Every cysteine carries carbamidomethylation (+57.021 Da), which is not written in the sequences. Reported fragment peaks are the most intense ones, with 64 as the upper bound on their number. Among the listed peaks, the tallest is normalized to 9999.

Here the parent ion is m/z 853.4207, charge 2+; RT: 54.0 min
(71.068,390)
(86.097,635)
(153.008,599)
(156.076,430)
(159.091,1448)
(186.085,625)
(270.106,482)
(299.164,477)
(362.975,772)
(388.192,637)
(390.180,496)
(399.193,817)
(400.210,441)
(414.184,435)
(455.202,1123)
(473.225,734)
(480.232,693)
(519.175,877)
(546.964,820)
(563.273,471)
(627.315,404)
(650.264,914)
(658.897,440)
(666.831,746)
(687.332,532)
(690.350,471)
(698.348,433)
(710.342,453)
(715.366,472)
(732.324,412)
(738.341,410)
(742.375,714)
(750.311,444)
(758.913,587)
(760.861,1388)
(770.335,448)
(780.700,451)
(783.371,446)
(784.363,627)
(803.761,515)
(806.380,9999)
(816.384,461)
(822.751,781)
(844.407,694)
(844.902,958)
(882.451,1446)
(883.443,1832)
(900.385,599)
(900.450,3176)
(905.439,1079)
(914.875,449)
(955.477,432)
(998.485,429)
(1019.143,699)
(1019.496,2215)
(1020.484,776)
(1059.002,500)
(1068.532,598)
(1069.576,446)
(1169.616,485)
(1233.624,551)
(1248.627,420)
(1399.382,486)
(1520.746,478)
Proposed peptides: {"GQTWTLNVPAGTSM[+15.9949]AR": "99%"}
Modifications: oxidation on M14
Chemical formula: C72H116N22O24S
Calculated mass: 1704.8254 Da
Share of listed intensity explained: 61%
Backbone bonds with an ion: 8 of 15
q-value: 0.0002
Residues whose order the peaks leave open: G1-Q2, T5-L6, P9-A10, G11-T12, S13-R16
Fragment ions:
* 86.097 = imm(L/I)
* 159.091 = imm(W)
* 186.085 = b2
* 270.106 = b3-NH3
* 455.202 = b4-H2O
* 480.232 = y4
* 687.332 = b6
* 710.342 = y13^2
* 742.375 = y8-CH4SO
* 760.861 = y14^2
* 783.371 = b7-H2O
* 784.363 = b7-NH3
* 806.380 = y8
* 816.384 = y15-NH3^2
* 844.407 = precursor-H2O^2
* 844.902 = precursor-NH3^2
* 882.451 = b8-H2O
* 883.443 = b8-NH3
* 900.450 = b8
* 905.439 = y9
* 1019.496 = y10
* 1068.532 = b10
* 1169.616 = y12-CH4SO
* 1233.624 = y12
* 1520.746 = y14

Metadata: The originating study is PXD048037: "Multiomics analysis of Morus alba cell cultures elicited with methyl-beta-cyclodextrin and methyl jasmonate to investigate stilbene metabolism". Organism(s): Morus alba. Conditions of this sample: material: suspension culture cells; extract: total protein, phenol extraction, tryptic digest; time: 48 h. Proteins were proteolysed with trypsin. The spectra come from 6550 iFunnel Q-TOF LC/MS, and fragmentation was by CID.